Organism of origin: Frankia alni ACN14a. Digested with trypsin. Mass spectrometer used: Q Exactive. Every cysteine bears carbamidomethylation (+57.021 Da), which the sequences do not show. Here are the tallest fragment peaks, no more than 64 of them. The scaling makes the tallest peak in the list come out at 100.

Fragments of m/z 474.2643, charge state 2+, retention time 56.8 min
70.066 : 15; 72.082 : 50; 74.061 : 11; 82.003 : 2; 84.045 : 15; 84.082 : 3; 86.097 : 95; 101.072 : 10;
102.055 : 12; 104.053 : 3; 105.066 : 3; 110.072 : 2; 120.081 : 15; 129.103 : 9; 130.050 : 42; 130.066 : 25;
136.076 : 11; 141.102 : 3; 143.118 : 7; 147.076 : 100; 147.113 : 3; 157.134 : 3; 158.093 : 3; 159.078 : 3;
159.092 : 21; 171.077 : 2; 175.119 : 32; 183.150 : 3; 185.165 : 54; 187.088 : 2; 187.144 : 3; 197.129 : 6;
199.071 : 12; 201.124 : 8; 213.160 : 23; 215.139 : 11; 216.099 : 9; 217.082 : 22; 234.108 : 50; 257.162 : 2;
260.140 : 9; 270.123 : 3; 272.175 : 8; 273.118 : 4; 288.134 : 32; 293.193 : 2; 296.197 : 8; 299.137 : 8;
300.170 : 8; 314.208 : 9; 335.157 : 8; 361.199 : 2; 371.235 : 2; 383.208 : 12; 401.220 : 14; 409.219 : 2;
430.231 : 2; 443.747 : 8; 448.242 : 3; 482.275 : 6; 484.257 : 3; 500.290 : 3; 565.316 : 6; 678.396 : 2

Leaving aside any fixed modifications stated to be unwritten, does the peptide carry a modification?
None to report.

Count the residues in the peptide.
Its length is 8 residues.

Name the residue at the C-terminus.
Glutamine, i.e. Q.

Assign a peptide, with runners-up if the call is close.
VLTWLTSQ (99%)

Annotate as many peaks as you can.
V immonium (72.082), T immonium (74.061), Q-NH3 immonium (84.045), L/I immonium (86.097), Q immonium (101.072), y1-NH3 (130.050), y1 (147.076), W immonium (159.092), a2 (185.165), int. LT-CO (187.144), int. LT-H2O (197.129), b2 (213.160), int. LT (215.139), y2-H2O (216.099), y2-NH3 (217.082), y2 (234.108), int. TW-CO (260.140), int. TW-H2O (270.123), int. WL-CO (272.175), int. TW (288.134), b3-H2O (296.197), int. WL (300.170), b3 (314.208), y3 (335.157), int. LTW-H2O (383.208), int. LTW (401.220), y4-H2O (430.231), y4 (448.242), b4-H2O (482.275), b4 (500.290)

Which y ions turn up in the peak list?
y1, y2, y3 and y4.

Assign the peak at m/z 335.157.
What appears at m/z 335.157 is y3, namely the last 3 residues (TSQ), charge 1+.

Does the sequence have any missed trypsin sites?
No, none.

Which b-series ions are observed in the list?
b2, b3 and b4.